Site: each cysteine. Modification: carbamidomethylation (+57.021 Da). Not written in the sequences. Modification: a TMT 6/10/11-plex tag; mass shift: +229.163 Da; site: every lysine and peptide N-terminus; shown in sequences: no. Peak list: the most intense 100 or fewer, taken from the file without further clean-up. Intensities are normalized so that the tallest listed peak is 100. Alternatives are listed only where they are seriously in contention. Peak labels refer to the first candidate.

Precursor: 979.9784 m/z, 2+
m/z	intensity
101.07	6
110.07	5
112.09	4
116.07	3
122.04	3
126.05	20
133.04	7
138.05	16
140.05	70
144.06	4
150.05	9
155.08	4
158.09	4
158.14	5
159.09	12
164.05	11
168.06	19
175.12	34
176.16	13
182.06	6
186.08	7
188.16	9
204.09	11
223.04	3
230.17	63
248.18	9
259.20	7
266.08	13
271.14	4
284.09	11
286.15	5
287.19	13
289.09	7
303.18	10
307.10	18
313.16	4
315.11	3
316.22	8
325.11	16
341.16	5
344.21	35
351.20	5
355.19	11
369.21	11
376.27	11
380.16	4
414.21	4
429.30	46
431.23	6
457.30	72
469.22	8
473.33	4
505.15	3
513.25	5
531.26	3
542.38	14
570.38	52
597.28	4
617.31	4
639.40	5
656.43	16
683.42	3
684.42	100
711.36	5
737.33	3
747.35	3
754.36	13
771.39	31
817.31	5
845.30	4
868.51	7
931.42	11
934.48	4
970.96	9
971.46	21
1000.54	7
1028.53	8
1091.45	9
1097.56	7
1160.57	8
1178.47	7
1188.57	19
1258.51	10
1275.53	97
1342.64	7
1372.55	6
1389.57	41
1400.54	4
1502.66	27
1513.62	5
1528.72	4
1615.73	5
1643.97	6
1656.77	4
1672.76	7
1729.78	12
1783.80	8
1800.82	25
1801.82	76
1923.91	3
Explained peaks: 101.07 Q immonium, 112.09 R-NH3 immonium, 133.04 C(cam) immonium, 155.08 int(PG), 158.09 y1-NH3, 159.09 W immonium, 175.12 y1, 230.17 cleaved tag, 259.20 a1, 286.15 y2-NH3, 287.19 b1, 303.18 y2, 315.11 int(CPG), 316.22 a2, 341.16 int(PGW), 344.21 b2, 414.21 y3-NH3, 429.30 a3, 431.23 y3, 457.30 b3, 469.22 int(PGWQ), 505.15 int(PSCC), 542.38 a4, 570.38 b4, 597.28 int(PGWQQ), 617.31 y4, 656.43 a5, 684.42 b5, 754.36 y6-NH3, 771.39 y6, 868.51 b7, 931.42 y7, 970.96 precursor-H2O^2+, 971.46 precursor-NH3^2+, 1000.54 a8, 1028.53 b8, 1091.45 y8, 1160.57 a9, 1178.47 y9, 1188.57 b9, 1258.51 y10-NH3, 1275.53 y10, 1342.64 b11, 1372.55 y11-NH3, 1389.57 y11, 1502.66 y12, 1528.72 b12, 1615.73 y13, 1656.77 b13, 1672.76 y14
Potential peptides:
* GGLLNPSCCPGWQQR (prob. 99%)
Elemental formula: C80[13C]4H132N25[15N]O24S2
Calculated monoisotopic mass: 1957.9454 Da
Error: -1.6 ppm
Intensity explained: 63%
Bonds covered: 13 of 14
Source protein: EGF-like domain-containing protein (NEMVEDRAFT_v1g24372, A7SBY7)
Residues: 5-19
Measured neutral mass: 1957.942 Da
Specificity: one end was not made by the enzyme

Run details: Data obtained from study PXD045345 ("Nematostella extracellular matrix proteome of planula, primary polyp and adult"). Species of origin: Nematostella vectensis. Experimental condition: material: decellularized mesoglea (extracellular matrix). Proteins were cut into peptides with trypsin. What were the spectra measured on? Q Exactive.